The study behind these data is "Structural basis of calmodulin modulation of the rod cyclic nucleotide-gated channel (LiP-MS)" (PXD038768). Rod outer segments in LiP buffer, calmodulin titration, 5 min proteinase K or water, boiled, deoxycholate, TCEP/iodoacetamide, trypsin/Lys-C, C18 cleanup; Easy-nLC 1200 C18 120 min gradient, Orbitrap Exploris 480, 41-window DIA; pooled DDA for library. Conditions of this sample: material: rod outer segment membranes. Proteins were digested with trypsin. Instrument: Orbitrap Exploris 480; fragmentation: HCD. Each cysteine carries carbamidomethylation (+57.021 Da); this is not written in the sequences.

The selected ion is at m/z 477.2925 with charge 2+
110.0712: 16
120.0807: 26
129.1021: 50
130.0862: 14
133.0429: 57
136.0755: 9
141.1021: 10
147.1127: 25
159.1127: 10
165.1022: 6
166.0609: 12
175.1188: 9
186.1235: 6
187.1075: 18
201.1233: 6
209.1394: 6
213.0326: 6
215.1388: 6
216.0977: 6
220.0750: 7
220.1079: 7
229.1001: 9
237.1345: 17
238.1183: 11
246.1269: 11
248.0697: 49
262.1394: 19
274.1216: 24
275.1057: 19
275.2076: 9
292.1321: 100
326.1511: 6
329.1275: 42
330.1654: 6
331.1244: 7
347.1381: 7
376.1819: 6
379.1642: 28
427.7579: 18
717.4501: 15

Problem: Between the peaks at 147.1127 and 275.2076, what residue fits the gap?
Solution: Spacing 128.0949 -> lysine (K), residue mass 128.0950.

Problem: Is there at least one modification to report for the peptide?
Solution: None to report.

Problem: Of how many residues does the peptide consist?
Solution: The peptide has 8 residues.

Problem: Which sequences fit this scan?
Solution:
- VHLDTLKK, 98%

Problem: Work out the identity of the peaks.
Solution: [(147.1127, "y1+"), (275.2076, "y2+"), (717.4501, "y6+"), (427.7579, "y7++"), (237.1345, "b2+"), (129.1021, "y1-H2O+"), (130.0862, "y1-NH3+"), (209.1394, "a2+"), (110.0712, "immonium H")]

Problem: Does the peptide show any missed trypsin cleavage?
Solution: 1 left uncut: after K7.

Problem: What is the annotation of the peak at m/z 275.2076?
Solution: The ion y2+ gives the peak at m/z 275.2076; it corresponds to the last 2 residues (KK), charge 1+.

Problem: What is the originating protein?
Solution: Cyclic nucleotide-gated channel alpha-1 (CNGA1, Q00194), residues 467 to 474.